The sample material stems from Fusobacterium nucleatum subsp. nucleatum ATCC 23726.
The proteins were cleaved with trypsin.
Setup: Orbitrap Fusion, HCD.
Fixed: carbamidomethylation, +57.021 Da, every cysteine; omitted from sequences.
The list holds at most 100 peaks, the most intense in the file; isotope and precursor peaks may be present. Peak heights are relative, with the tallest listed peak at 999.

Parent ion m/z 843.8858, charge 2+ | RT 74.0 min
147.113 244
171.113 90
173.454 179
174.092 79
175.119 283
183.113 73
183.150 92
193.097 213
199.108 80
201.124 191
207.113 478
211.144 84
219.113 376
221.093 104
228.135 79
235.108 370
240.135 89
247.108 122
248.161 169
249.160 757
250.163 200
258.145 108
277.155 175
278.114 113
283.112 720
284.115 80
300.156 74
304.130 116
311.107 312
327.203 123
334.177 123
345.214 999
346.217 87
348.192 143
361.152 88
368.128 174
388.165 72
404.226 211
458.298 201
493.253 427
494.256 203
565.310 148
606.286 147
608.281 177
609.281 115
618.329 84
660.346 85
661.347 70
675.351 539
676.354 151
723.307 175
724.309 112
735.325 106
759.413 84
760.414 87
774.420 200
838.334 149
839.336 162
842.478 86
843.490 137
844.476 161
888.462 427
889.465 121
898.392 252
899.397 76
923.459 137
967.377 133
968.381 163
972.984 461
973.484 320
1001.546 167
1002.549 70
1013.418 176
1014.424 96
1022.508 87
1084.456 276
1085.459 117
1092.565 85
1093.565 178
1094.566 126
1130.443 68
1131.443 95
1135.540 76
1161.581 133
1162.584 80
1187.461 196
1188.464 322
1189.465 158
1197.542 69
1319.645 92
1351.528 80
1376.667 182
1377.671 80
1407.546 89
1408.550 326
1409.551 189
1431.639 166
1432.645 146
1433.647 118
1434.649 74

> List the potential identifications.
M(ox)YGGTCINVGCLPTK
Conf.: firm, 99%
Alternative assignments: none close

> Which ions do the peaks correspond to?
y1 at 147.113, y2 at 248.161, y3 at 345.214, y4 at 458.298, y5 at 618.329, y6 at 675.351, y7 at 774.420, y8 at 888.462, y9 at 1001.546, y10 at 1161.581, y12 at 1319.645, y13 at 1376.667, b2 at 311.107, b3 at 368.128, y3-H2O at 327.203, b2-CH4SO at 247.108, b3-CH4SO at 304.130, b4-CH4SO at 361.152, a2 at 283.112, internal YGG at 278.114, internal CIN at 388.165, a2 M+1 at 284.115, y3 M+1 at 346.217, y6 M+1 at 676.354, y8 M+1 at 889.465, y9 M+1 at 1002.549, y10 M+1 at 1162.584, y13 M+1 at 1377.671
Probably mixed in: YIGYGYEDDDFGNR [z=2] - y1 at 175.119, b2 at 277.155, b3 at 334.177, y4 at 493.253, y5 at 608.281, y6 at 723.307, y7 at 838.334, y8 at 967.377, y9 at 1130.443, y10 at 1187.461, y12 at 1407.546